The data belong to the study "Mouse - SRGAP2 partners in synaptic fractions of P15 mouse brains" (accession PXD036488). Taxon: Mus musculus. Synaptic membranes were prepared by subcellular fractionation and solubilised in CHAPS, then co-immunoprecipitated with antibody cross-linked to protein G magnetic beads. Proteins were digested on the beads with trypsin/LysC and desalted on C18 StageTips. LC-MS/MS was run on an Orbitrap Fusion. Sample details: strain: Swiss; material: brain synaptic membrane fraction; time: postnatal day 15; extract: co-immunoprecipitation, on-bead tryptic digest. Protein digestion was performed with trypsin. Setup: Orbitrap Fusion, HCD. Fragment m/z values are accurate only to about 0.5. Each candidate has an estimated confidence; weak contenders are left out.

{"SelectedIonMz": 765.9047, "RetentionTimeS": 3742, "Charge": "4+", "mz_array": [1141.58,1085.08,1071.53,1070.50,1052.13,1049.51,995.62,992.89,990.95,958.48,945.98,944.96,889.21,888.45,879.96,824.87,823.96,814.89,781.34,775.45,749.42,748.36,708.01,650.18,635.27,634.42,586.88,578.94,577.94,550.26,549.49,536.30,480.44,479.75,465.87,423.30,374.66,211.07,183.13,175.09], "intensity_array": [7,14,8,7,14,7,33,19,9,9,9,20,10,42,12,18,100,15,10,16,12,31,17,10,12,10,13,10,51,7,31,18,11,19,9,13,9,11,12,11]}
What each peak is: y1 175.09, y14^2 775.45, y15^2 823.96, y15^3 549.49, y16^2 888.45, y17^2 944.96, y18^2 995.62, y19^2 1052.13, b5 635.27, b6 748.36, b6^2 374.66, b7^2 423.30, b8 958.48, b8^2 479.75, b9 1071.53, b9^2 536.30, b12^2 708.01, b18^2 992.89, y15-H2O^2 814.89, b10-H2O^2 577.94, b10^2 or y16-H2O^3 586.88, b6 13C 749.42
Proposed peptide: LRVEHLPLLTIEPPSDSSVELSDRSDR
Confidence in the match: 90%
Could also be: none
Molecular formula: C131H218N38O46
Cleavages seen: 11 of 26
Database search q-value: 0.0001
Protein: IQ motif and SEC7 domain-containing protein 1 (Iqsec1, Q8R0S2)
Observed mass: 3059.590 Da
Order taken from the database: L1-H5, P14-S18, V19-D26